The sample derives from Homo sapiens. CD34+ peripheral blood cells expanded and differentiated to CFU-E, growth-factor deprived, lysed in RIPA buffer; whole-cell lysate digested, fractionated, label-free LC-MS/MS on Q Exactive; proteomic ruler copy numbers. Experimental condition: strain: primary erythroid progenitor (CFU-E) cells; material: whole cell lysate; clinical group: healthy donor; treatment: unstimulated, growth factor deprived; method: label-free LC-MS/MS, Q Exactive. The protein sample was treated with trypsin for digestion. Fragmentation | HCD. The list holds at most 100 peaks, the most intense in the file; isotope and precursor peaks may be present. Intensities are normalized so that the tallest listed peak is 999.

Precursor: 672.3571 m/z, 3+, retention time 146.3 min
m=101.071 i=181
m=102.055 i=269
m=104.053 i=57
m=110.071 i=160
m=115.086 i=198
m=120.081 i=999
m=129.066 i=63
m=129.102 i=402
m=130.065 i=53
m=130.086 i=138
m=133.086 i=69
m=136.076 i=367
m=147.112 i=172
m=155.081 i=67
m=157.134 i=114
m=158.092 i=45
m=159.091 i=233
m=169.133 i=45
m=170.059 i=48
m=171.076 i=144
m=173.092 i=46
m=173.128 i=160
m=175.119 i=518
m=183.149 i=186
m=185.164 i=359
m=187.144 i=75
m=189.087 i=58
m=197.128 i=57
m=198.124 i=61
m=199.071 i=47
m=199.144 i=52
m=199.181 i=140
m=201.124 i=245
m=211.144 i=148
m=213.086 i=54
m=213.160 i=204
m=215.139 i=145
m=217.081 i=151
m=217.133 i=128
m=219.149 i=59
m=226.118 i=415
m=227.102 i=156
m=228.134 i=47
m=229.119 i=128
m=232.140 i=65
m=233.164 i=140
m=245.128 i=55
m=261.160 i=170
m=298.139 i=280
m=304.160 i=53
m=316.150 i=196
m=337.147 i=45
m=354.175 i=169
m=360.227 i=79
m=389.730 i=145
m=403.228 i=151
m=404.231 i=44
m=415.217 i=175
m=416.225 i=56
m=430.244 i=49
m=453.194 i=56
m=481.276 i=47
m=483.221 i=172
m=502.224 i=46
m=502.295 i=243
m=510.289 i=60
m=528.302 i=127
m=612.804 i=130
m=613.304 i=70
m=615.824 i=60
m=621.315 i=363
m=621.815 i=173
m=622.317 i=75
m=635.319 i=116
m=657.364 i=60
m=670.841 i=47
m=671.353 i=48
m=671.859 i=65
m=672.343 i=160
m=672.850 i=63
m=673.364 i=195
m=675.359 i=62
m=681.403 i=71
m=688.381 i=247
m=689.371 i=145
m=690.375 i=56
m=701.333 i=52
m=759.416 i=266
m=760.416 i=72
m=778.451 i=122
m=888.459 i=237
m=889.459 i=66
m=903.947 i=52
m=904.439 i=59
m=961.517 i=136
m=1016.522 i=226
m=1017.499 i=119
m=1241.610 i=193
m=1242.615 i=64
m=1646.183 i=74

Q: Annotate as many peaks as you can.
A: 175.12 y(1) +R, 304.16 y(2) +E, 403.23 y(3) +V, 502.30 y(4) +V, 688.38 y(5) +W, 759.42 y(6) +A, 888.46 y(7) +E, 1016.52 y(8) +Q, 1241.61 y(10) +PQ, 621.32 y(10) 2+, 217.08 b(2) +N[Deamidated]T, 316.15 b(3) +V, 415.22 b(4) +V, 528.30 b(5) +L, 675.36 b(6) +F, 158.09 y(1)-NH3, 612.80 y(10)-NH3 2+, 199.07 b(2)-H2O, 298.14 b(3)-H2O, 510.29 b(5)-H2O, 657.36 b(6)-H2O, 189.09 a(2), 354.18 int PQQ, 360.23 int VLF, 483.22 int PQQE, 101.07 immonium Q, 102.06 immonium E, 120.08 immonium F, 159.09 immonium W, 404.23 y(3) M+1, 416.23 b(4) M+1, 613.30 y(10)-NH3 2+ M+1, 621.82 y(10) 2+ M+1, 622.32 y(10) 2+ M+2, 760.42 y(6) M+1, 889.46 y(7) M+1, 1242.62 y(10) M+1

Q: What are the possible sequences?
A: N[Deamidated]TVVLFVPQQEAWVVER (99%)

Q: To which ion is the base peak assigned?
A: m/z 120.081, ion immonium F, the immonium ion of phenylalanine.